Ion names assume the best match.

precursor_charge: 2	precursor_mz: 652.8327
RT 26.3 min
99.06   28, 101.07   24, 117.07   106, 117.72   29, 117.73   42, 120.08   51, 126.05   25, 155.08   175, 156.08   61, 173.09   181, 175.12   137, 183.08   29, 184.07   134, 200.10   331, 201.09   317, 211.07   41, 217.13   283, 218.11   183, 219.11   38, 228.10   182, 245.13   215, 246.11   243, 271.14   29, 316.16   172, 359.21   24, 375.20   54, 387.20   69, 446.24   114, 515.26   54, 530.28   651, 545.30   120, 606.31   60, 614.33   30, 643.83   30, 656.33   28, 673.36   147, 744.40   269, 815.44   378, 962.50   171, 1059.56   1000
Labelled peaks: 175.12 [y(1) +R]; 375.20 [y(3) +AE]; 446.24 [y(4) +A]; 545.30 [y(5) +V]; 673.36 [y(6) +Q]; 744.40 [y(7) +A]; 815.44 [y(8) +A]; 962.50 [y(9) +F]; 1059.56 [y(10) +P]; 530.28 [y(10)^2+]; 246.11 [b(2) +(+57.02)-ST]; 656.33 [y(6)-17]; 228.10 [b(2)-18]; 117.07 [a(1)]; 218.11 [a(2)]; 643.83 [precursor-18^2+]; 173.09 [AE-28 internal]; 183.08 [AE-18 internal]; 200.10 [AQ internal]; 201.09 [AE internal]; 217.13 [PF-28 internal]; 219.11 [FA internal]; 245.13 [PF internal]; 271.14 [AAQ internal]; 316.16 [PFA internal]; 387.20 [PFAA internal]; 515.26 [PFAAQ internal]; 614.33 [PFAAQV internal]; 101.07 [Q immonium]; 120.08 [F immonium]
Leading candidate: (+57.02)-STPFAAQVAAER - 70%

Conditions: Experimental condition: method: data-dependent acquisition. The sample was digested using trypsin. The data were collected using HCD fragmentation.